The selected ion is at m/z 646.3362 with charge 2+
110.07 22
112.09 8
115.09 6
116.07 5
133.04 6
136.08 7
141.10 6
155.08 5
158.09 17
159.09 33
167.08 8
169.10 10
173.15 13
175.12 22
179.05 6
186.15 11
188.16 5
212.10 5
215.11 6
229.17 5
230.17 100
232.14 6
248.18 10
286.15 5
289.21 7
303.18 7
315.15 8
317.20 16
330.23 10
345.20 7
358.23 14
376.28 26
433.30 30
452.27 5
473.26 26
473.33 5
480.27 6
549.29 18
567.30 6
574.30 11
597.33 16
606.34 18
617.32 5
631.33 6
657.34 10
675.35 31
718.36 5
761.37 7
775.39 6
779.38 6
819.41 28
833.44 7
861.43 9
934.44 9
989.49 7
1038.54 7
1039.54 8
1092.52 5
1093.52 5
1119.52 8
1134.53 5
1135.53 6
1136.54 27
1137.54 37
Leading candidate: [TMT6plex]-QN[Deamidated]TTWQAGR
Conf.: very high
Matched intensity: 47%
Cleavages seen: 8 of 8
From protein: Cathepsin B (Ctsb, P10605)
Fragment ions:
mz,ion
230.17,intact tag
159.09,imm W
675.35,b4
819.41,y7
473.26,b2
175.12,y1
158.09,y1-NH3
358.23,b1
574.30,b3
657.34,b4-H2O
330.23,a1
934.44,y8
861.43,b5
112.09,imm R-NH3
303.18,y3
989.49,b6
833.44,a5
215.11,y2-NH3
232.14,y2
286.15,y3-NH3
617.32,y5
718.36,y6

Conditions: Sample organism: Mus musculus. Sample details: strain: C57BL/6J; material: pancreatic islets.